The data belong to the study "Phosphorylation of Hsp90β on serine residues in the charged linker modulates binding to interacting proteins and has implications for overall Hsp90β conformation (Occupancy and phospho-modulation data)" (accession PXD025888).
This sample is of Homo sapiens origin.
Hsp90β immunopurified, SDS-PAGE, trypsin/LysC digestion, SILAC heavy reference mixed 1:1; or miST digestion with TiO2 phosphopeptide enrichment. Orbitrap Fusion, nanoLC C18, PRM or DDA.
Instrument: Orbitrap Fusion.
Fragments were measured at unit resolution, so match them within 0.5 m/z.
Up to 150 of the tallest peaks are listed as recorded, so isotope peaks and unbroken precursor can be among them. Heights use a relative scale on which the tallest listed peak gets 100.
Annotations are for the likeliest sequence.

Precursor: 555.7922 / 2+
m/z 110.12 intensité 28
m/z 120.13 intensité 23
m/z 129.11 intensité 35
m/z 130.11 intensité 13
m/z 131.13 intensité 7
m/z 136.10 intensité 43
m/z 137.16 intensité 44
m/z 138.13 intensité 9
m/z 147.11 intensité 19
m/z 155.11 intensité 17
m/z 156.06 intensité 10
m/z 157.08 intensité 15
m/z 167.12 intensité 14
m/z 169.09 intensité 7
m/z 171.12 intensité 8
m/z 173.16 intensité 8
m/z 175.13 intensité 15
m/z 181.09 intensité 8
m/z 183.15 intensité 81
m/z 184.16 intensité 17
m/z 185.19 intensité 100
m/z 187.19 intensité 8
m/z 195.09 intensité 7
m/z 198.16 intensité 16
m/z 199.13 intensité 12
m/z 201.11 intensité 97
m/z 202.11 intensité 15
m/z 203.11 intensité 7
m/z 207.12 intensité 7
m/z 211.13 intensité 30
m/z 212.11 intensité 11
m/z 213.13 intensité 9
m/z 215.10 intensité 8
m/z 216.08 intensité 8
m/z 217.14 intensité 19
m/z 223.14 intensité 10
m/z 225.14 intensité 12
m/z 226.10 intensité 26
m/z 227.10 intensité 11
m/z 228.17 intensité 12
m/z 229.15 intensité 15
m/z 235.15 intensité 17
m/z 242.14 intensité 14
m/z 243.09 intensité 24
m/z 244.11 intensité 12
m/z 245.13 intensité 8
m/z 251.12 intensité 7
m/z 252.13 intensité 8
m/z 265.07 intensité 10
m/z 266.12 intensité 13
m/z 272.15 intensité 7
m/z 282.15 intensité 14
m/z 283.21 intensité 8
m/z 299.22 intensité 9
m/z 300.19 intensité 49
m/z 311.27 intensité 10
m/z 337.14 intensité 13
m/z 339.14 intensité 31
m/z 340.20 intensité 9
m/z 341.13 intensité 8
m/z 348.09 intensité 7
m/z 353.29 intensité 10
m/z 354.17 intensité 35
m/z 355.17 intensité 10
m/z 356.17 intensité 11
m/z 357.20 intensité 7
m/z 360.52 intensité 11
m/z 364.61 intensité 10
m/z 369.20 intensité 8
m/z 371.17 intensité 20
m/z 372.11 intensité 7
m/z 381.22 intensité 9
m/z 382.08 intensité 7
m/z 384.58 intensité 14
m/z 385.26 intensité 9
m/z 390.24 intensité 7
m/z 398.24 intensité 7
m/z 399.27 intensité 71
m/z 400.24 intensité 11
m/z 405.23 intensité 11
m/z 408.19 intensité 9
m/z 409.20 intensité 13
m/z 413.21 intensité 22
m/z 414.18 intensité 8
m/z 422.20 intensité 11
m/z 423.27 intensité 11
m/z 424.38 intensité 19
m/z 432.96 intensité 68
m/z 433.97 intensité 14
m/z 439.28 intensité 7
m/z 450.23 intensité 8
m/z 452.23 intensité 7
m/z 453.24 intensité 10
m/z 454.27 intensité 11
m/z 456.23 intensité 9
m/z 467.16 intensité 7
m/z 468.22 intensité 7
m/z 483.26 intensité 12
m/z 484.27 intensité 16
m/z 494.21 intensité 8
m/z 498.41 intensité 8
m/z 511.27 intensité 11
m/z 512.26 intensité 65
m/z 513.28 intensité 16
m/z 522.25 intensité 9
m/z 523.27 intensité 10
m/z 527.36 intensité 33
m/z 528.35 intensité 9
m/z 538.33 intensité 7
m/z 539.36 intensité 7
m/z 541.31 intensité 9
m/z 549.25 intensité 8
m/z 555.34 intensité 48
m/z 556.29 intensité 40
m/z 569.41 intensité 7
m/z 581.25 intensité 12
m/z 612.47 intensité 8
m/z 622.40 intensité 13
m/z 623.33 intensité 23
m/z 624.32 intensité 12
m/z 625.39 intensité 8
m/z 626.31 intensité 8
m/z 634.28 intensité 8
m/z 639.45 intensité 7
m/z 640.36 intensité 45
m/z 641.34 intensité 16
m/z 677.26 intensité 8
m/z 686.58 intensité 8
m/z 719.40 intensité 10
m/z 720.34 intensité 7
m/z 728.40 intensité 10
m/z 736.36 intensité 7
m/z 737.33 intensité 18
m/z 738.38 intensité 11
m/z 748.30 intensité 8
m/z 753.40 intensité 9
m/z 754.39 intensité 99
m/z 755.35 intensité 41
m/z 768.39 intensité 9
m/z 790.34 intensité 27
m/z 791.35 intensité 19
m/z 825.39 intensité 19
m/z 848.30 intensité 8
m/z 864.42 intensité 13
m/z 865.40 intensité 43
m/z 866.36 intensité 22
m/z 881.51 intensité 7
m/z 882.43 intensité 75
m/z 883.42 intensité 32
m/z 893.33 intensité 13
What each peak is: 185.19 [y1+ +R[+10.0083]] | 300.19 [y2+ +D] | 399.27 [y3+ +V] | 512.26 [y4+ +L] | 640.36 [y5+ +Q] | 754.39 [y6+ +N] | 882.43 [y7+ +Q] | 229.15 [b2+ +EV] | 357.20 [b3+ +Q] | 167.12 [y1-H2O+] | 282.15 [y2-H2O+] | 381.22 [y3-H2O+] | 622.40 [y5-H2O+] | 623.33 [y5-NH3+] | 736.36 [y6-H2O+] | 864.42 [y7-H2O+] | 211.13 [b2-H2O+] | 339.14 [b3-H2O+] | 453.24 [b4-H2O+] | 581.25 [b5-H2O+] | 201.11 [a2+] | 400.24 [y3+ 13C] | 513.28 [y4+ 13C] | 641.34 [y5+ 13C] | 755.35 [y6+ 13C] | 883.42 [y7+ 13C]
First choice: EVQNQLVDR[+10.0083]
Confidence: high
Mods: a heavy SILAC label on R9
Monoisotopic mass: 1109.5705 Da
Mass error: -0.5 ppm
Intensity explained: 35%
Protein: Protein CIP2A (CIP2A, Q8TCG1)
Measured neutral mass: 1109.570 Da
Order taken from the database: E1-V2